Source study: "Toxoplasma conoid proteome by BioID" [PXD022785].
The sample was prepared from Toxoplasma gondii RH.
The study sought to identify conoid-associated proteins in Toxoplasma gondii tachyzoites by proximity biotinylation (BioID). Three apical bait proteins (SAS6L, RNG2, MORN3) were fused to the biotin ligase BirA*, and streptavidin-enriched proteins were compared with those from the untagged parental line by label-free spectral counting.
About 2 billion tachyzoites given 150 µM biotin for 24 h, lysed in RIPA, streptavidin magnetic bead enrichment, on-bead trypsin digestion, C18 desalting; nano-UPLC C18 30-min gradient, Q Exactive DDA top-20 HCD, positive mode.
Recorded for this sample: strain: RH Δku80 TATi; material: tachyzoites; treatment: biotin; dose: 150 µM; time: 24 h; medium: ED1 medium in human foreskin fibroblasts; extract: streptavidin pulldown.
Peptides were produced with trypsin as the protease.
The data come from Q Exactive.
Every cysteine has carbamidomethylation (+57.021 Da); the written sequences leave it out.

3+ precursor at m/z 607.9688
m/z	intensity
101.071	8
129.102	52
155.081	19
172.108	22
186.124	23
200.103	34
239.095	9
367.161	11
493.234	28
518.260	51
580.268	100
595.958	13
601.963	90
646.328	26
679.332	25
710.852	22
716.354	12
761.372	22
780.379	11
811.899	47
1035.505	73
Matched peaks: {"493.234": "y5", "580.268": "y6 +S", "679.332": "y7 +V", "780.379": "y8 +T", "1035.505": "y11 +PSA", "518.260": "y11++", "646.328": "y14++ +AGK", "710.852": "y15++ +E", "761.372": "y16++ +T", "811.899": "y17++ +T", "200.103": "b2 +QA", "101.071": "a1", "172.108": "a2", "601.963": "parent-H2O+++", "186.124": "internal-GK"}
Leading candidate: QATTEAGKPSATVSGSSSR
Chance of being right: 99%
PTMs: none
Formula: C72H124N24O31
Precursor error: -1.0 ppm
Explained intensity: 83%
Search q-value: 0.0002
Protein: DEAD/DEAH box helicase domain-containing protein (BN1205_093710, B6KA36)
Protein positions: 50-68
Species: Toxoplasma gondii